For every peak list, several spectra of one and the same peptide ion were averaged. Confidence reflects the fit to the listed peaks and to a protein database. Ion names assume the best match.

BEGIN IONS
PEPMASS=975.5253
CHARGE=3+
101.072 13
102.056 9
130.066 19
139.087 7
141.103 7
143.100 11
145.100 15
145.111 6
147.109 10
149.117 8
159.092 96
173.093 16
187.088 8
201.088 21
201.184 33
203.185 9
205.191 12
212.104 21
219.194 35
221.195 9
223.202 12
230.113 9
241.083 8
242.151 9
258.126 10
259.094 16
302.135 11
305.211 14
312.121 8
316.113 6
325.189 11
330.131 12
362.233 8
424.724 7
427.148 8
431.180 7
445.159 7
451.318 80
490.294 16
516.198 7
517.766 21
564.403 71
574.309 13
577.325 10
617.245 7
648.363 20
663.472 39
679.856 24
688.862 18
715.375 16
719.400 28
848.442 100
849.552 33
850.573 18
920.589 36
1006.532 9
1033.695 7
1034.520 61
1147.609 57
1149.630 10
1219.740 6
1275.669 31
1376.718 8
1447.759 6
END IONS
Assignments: 451.32 = y1 | 564.40 = y2 | 663.47 = y3 | 849.55 = y4 | 920.59 = y5 | 1219.74 = y8 | 362.23 = b1 | 490.29 = b2 | 577.33 = b3 | 648.36 = b4 | 719.40 = b5 | 848.44 = b6 | 1034.52 = b7 | 1147.61 = b8 | 1275.67 = b9 | 1376.72 = b10 | 1447.76 = b11 | 1006.53 = a7 | 145.10 = int TA-CO | 173.09 = int TA | 201.09 = int AE | 212.10 = int QT-H2O | 230.11 = int QT | 241.08 = int EE-H2O | 242.15 = int LQ | 258.13 = int AW | 259.09 = int EE | 302.14 = int TAE | 312.12 = int AEE-H2O | 316.11 = int EAD | 330.13 = int AEE | 431.18 = int TAEE | 445.16 = int EEAD | 101.07 = immonium Q | 102.06 = immonium E | 159.09 = immonium W | 305.21 = tag ion
Peptide: [+304.2054]-GQSAAEWLQTAEEADIAWVLK[+304.2054] 99%
PTMs: an iTRAQ 8-plex tag on the N-terminus and an iTRAQ 8-plex tag on K21; Theoretical neutral mass: 2923.5541 Da; Matched intensity: 73%; Protein: Ribosomal RNA small subunit methyltransferase H (rsmH, P60390)

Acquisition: The sample analysed here came from Escherichia coli. The fragments were produced by HCD.